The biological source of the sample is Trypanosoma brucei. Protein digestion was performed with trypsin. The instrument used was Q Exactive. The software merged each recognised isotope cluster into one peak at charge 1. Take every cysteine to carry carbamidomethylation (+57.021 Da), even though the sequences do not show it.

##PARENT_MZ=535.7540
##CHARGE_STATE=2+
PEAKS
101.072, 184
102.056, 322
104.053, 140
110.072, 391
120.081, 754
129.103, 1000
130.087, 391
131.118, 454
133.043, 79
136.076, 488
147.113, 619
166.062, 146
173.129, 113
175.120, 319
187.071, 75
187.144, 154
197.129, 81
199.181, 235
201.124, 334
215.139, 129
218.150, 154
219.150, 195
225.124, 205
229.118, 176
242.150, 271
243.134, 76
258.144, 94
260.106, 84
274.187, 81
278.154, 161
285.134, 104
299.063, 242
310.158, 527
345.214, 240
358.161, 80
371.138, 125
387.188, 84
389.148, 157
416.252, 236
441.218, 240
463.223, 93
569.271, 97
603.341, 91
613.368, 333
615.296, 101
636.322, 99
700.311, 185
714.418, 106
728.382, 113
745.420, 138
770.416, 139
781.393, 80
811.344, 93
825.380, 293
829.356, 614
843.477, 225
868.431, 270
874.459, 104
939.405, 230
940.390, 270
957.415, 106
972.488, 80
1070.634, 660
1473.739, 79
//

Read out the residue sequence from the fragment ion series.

Neutral mass 1069.493 Da (precursor m/z 535.7540, 2+).

y ladder, starting at 19.018 for water plus a proton, read from the C-terminus:
y1 147.113: +128.095 = K
y2 278.154: +131.041 = M
y3 441.218: +163.064 = Y
y4 569.271: +128.053 = Q
y5 700.311: +131.040 = M
y6 829.356: +129.045 = E
y7 957.415: +128.059 = Q
Last y ion to whole peptide (MH+): 113.09 = L/I

The matched peptide reads LQEMQYMK and has a calculated mass of 1069.494 Da. The mass differences alone cannot distinguish L from I.

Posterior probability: 0.99
Peak assignments: 129.103 (y1-H2O), 147.113 (y1), 829.356 (y6), 136.076 (Imm-Y), 130.087 (y1-NH3), 102.056 (Imm-E), 242.150 (b2), 940.390 (y7-NH3), 441.218 (y3), 939.405 (y7-H2O), 225.124 (b2-NH3), 700.311 (y5), 101.072 (Imm-Q), 278.154 (y2), 389.148 (internal QEM), 104.053 (Imm-M), 371.138 (internal QEM-H2O), 957.415 (y7), 569.271 (y4), 811.344 (y6-H2O)